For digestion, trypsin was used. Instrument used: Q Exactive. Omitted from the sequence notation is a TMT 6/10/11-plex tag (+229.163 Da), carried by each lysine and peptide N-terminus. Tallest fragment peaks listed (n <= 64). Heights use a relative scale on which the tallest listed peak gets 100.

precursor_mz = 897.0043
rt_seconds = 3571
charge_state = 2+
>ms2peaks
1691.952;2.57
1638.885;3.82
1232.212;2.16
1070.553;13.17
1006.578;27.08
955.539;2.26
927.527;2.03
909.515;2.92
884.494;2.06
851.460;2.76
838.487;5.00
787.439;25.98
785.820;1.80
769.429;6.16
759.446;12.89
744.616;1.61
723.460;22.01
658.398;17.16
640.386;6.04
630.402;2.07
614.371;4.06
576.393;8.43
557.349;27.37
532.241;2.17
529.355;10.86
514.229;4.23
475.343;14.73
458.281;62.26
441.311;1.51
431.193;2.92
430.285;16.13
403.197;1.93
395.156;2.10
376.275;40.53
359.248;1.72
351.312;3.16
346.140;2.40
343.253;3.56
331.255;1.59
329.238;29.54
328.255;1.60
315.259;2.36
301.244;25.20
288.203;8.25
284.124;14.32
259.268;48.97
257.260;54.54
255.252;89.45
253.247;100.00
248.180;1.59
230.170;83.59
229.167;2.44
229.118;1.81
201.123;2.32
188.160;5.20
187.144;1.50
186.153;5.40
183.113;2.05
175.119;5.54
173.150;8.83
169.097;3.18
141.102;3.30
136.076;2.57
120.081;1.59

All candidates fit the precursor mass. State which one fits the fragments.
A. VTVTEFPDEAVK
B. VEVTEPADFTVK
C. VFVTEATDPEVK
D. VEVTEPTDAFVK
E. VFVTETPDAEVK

VEVTEPADFTVK, option B. Matched b and y ion counts: 7 for A, 13 for B, 3 for C, 10 for D and 3 for E.

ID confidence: 0.90
Assignments: 376.275 -> y1, 475.343 -> y2, 576.393 -> y3, 723.460 -> y4, 838.487 -> y5, 1006.578 -> y7, 329.238 -> b1, 458.281 -> b2, 557.349 -> b3, 658.398 -> b4, 787.439 -> b5, 884.494 -> b6, 1070.553 -> b8, 359.248 -> y1-NH3, 640.386 -> b4-H2O, 769.429 -> b5-H2O, 301.244 -> a1, 430.285 -> a2, 529.355 -> a3, 630.402 -> a4, 759.446 -> a5, 141.102 -> internal PA-CO, 169.097 -> internal PA, 183.113 -> internal VT-H2O, 201.123 -> internal VT, 229.118 -> internal EV, 284.124 -> internal PAD, 431.193 -> internal PADF, 532.241 -> internal PADFT, 120.081 -> imm F, 230.170 -> cleaved tag